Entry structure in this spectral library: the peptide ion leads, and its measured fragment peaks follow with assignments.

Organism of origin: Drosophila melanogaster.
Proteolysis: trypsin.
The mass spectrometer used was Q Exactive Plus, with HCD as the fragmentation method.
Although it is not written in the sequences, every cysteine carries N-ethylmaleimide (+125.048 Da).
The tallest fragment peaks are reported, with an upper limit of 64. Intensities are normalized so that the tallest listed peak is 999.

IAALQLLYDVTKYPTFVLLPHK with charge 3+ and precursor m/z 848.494
175.12 170
185.13 744 b2
201.12 80 int. VT
211.14 98 int. LP
230.15 153 int. TK
235.12 239 int. PH
242.15 272 int. LQ
256.17 885 b3
284.17 119 y2
313.19 175 int. ALQ
341.26 209 a4
355.23 102 int. LQL
363.21 130 y3-H2O
369.25 199 b4
381.22 999 y3
384.22 169 int. AALQ
386.24 126
426.27 138 int. ALQL
473.32 85
480.28 117 b5-NH3
494.31 142 y4
497.31 278 b5
526.32 180 y9^2+
539.36 75
607.39 147 y5
610.39 231 b6
671.41 78 int. PTFVLL
687.41 77
706.46 118 y6
723.48 83 b7
770.37 76
786.47 104
812.46 83
827.43 158
829.47 104 y14^2+
853.53 120 y7
883.46 80
911.00 406 y15^2+
940.52 110
954.58 102 y8
967.54 347 y16^2+
974.26 199
974.52 273
996.55 78
999.03 94
999.28 128
1013.61 187
1016.79 240
1017.04 198
1024.09 468 y17^2+
1034.55 87
1051.63 799 y9
1079.11 108 y18-H2O^2+
1079.61 200 y18-NH3^2+
1087.59 126
1088.11 364 y18^2+
1144.66 214 y19^2+
1180.18 363 y20^2+
1214.70 368 y10
1215.70 456 y21^2+
1342.79 85 y11
1443.84 138 y12
1492.85 87 b13
1657.94 72 y14
Certainty: 99%

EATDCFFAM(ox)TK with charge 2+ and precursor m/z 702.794
97.17 188
101.07 110
102.06 208 a1
110.07 212
120.08 290 immonium F
129.10 649 y1-H2O
130.09 181 y1-NH3
136.08 431
147.11 357 y1
155.08 257
155.12 113
158.09 163
159.09 136
171.08 110
173.09 598 a2
173.13 367
175.12 520
183.08 284 b2-H2O
186.09 124
189.09 113 int. TD-CO
199.18 137
200.14 999
201.07 319
201.09 388 b2
201.12 179
217.08 292 int. TD
228.13 601
248.16 225 y2
284.12 276 b3-H2O
335.13 109
341.22 280
342.15 109
344.17 181
345.16 131
353.15 115
381.14 225
395.20 320 y3
399.15 418 b4-H2O
402.23 156 y4-CH4SO
445.14 135 int. TDC
466.23 639 y4
549.30 226 y5-CH4SO
599.21 109
613.30 842 y5
627.21 150 b5-H2O
627.79 135
633.79 118
642.79 134
658.79 117
696.37 247 y6-CH4SO
760.37 695 y6
801.39 113
924.43 183 y7-CH4SO
949.43 206
949.58 239
988.43 483 y7
1039.46 132 y8-CH4SO
1062.51 245
1103.45 376 y8
1130.54 105
1140.51 192 y9-CH4SO
1175.60 162
1204.50 316 y9
1205.49 143
Certainty: 99%

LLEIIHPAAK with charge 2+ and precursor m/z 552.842
84.05 84 immonium E-H2O
84.08 155 immonium K-NH3
86.10 999 immonium L/I
87.06 67
88.04 117
97.17 43
101.07 76
102.06 72 immonium E
110.07 142 immonium H
120.08 124
129.10 204 y1-H2O
130.09 65 y1-NH3
136.08 103
147.11 145 y1
157.13 74
159.11 26
173.13 47
175.12 114
185.13 46
187.14 85
197.13 43
199.18 519 a2
201.07 29
201.12 49 y2-NH3
215.14 87 int. LE-CO
216.10 36
227.18 270 b2
240.13 28 int. PAA
243.13 47 int. LE
260.20 37
315.11 63
338.18 34
343.11 36
356.22 148 b3
371.19 25
386.24 202 y4
430.75 91 y8-H2O^2+
439.76 66 y8^2+
455.22 31
469.30 29 b4
493.28 53 int. EIIH
494.75 28
496.30 61 y9^2+
505.29 37
506.26 34
517.30 38
518.30 51
523.30 88 y5
590.31 29
630.38 54
631.39 78
636.38 127 y6
687.31 27
714.87 51
742.41 26
749.47 121 y7
759.42 38
760.43 64
791.40 28
860.50 30 y8-H2O
878.51 270 y8
887.43 27
998.47 32
1001.44 26
Certainty: 99%

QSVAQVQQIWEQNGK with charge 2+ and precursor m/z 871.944
129.10 178 y1-H2O
147.11 94 y1
167.08 72
175.12 124
185.09 84
188.10 93 a2
198.09 135 b2-H2O
199.07 66 b2-NH3
200.10 219 int. AQ
204.13 198 y2
216.10 348 b2
228.13 72 int. QV
280.13 118
297.16 346 b3-H2O
298.14 234 b3-NH3
299.17 120 int. VAQ
315.17 336 b3
318.18 235 y3
325.15 67
341.18 91
368.19 184 b4-H2O
369.18 346 b4-NH3
377.21 83
386.20 262 b4
417.16 69
429.21 137 y4-NH3
446.24 258 y4
472.20 98
496.25 135 b5-H2O
497.23 252 b5-NH3
514.26 91 b5
575.28 390 y5
583.24 72
595.32 112 b6-H2O
596.30 252 b6-NH3
601.25 244
613.33 80 b6
715.33 115
744.33 80 y6-NH3
761.36 721 y6
808.38 103
851.44 76 b8-H2O
852.42 77 b8-NH3
853.93 66
854.43 140
862.94 651 precursor-H2O^2+
874.44 249 y7
937.51 84
964.52 110 b9-H2O
965.50 128 b9-NH3
985.48 134 y8-NH3
1002.50 273 y8
1041.60 551
1042.61 999
1112.54 93 y9-H2O
1113.54 295 y9-NH3
1130.56 489 y9
1141.67 136
1229.63 472 y10
1270.72 99
1340.66 121 y11-NH3
1357.69 303 y11
1428.72 324 y12
1527.79 92 y13
Certainty: 99%

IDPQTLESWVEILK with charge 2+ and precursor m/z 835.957
115.09 109
120.08 45
129.10 67 y1-H2O
130.09 54 y1-NH3
135.30 23
147.11 130 y1
183.11 29
185.09 26 int. DP-CO
198.12 101 int. PQ-CO
201.12 53 a2
213.09 22 int. DP
226.12 611 int. PQ
229.12 91 b2
243.13 22 int. LE
260.20 165 y2
288.08 42
309.16 92 int. PQT-H2O
327.17 220 int. PQT
341.15 53 int. DPQ
357.10 31
373.28 84 y3
422.24 46
424.18 36
428.18 26
440.25 60 int. PQTL
442.19 30 int. DPQT
454.23 29 b4
456.17 45
474.18 26
502.23 27 int. ESWV
502.32 110 y4
537.27 58 b5-H2O
555.28 61 b5
569.29 74 int. PQTLE
573.25 21
601.39 71 y5
650.35 34 b6-H2O
664.37 65 y11-H2O^2+
668.36 40 b6
704.38 41
712.89 304 y12-H2O^2+
721.90 999 y12^2+
744.36 25
787.47 68 y6
797.40 21 b7
874.50 201 y7
884.45 30
885.45 40
941.47 25
997.54 22
998.54 44
1003.55 288 y8
1052.50 22 b9-H2O
1070.51 50 b9
1096.61 22
1097.61 59
1116.63 215 y9
1183.60 28
1196.68 58
1199.67 22 y10-H2O
1217.68 439 y10
1328.71 33 y11-NH3
1345.74 49 y11
1442.79 67 y12
Certainty: 99%

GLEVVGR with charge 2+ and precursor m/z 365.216
56.05 45
60.05 22
60.06 27
63.99 120
69.07 71
70.03 22
70.07 479
72.08 383 immonium V
74.06 72
84.05 55 immonium E-H2O
84.08 186
86.10 999 immonium L/I
87.06 49
88.04 35
97.17 29
100.09 22
101.02 28
101.07 31
102.06 88 immonium E
110.07 83
112.09 35 immonium R-NH3
120.08 80
129.10 216
130.09 124
136.08 42
143.12 785 a2
145.10 42
147.11 201
153.10 77 b2-H2O
156.08 22
171.11 369 b2
175.12 147 y1
183.11 27
185.17 23
199.18 43
201.11 88
201.12 50 int. EV-CO
206.63 52
211.11 23 int. EV-H2O
214.10 22
215.14 26
218.15 23
229.12 23 int. EV
232.14 188 y2
238.63 37
252.05 28
260.20 103
288.20 27
300.16 70 b3
304.67 39
310.18 27
331.21 223 y3
333.72 106
355.72 29
356.21 29 precursor-H2O^2+
375.22 42
387.27 38
391.16 26
430.28 222 y4
474.29 30
502.30 126
541.31 79 y5-H2O
559.32 429 y5
633.34 161
Certainty: 98%